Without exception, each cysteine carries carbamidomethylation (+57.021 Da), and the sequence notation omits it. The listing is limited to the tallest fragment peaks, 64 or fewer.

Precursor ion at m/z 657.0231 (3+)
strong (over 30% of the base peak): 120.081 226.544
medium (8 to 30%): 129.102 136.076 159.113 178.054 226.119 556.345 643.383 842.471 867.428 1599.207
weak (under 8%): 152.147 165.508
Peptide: VSYFKGNAFLAQSPQLAK
How sure: tentative, 60%
Fragment annotation: imm F 120.08, y1-H2O 129.10, imm Y 136.08, a2 159.11, internal-PQ 226.12, y5 556.35, y6 643.38, y8 842.47, b8 867.43

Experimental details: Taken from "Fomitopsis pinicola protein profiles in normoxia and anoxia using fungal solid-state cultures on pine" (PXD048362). The sample material stems from Fomitopsis pinicola. Proteins were digested with trypsin. Spectra were acquired on Orbitrap Exploris 480.